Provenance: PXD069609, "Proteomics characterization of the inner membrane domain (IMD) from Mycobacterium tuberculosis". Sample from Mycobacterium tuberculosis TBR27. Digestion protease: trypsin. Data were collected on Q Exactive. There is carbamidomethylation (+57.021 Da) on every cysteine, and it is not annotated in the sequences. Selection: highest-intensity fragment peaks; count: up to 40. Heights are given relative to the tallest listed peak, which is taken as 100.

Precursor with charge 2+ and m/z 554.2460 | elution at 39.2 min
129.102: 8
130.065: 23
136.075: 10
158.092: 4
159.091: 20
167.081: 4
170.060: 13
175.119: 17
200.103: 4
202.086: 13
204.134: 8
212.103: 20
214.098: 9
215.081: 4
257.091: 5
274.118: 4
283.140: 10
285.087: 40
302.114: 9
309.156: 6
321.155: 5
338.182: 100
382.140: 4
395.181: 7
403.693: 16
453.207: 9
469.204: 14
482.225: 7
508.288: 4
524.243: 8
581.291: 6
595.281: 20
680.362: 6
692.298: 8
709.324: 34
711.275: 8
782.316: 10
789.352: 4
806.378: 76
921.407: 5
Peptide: WDPNAADYR, 99%
Molecular formula: C49H66N14O16 | Calculated monoisotopic mass: 1106.4781 Da | Error: -0.6 ppm | Share of listed intensity explained: 69% | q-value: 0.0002 | Neutral mass: 1106.477 Da
Marked peaks: {"Y immonium": 136.075, "y1-NH3": 158.092, "W immonium": 159.091, "y1": 175.119, "internal PN": 212.103, "a2": 274.118, "internal PNA": 283.140, "b2": 302.114, "y2-NH3": 321.155, "y2": 338.182, "y7-NH3²⁺": 395.181, "y7²⁺": 403.693, "y3": 453.207, "internal PNAAD": 469.204, "y4": 524.243, "y5": 595.281, "y6-NH3": 692.298, "y6": 709.324, "y7-NH3": 789.352, "y7": 806.378, "y8": 921.407}